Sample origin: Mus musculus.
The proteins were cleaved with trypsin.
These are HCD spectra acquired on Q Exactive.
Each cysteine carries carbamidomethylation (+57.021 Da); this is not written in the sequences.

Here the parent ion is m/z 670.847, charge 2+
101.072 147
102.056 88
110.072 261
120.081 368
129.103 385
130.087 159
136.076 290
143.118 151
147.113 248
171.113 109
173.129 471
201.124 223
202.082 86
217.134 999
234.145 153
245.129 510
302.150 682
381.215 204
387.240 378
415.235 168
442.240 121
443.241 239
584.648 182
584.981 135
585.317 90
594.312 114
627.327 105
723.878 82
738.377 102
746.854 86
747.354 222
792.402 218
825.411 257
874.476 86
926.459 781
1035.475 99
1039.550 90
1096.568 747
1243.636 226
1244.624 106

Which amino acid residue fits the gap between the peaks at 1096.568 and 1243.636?
That is a gap of 147.068, so it matches phenylalanine (F) (residue mass 147.068).

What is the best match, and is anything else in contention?
PFGITSNSGVFSK - 0.99

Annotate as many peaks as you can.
{"y1": 147.113, "y2": 234.145, "y3": 381.215, "y7": 738.377, "y8": 825.411, "y9": 926.459, "y10": 1039.550, "y11": 1096.568, "y12": 1243.636, "b2": 245.129, "b3": 302.150, "b4": 415.235, "y1-H2O": 129.103, "y1-NH3": 130.087, "a2": 217.134, "a4": 387.240, "int. GI-CO": 143.118, "int. GI": 171.113, "int. SN": 202.082, "immonium F": 120.081}

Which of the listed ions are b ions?
b2, b3 and b4.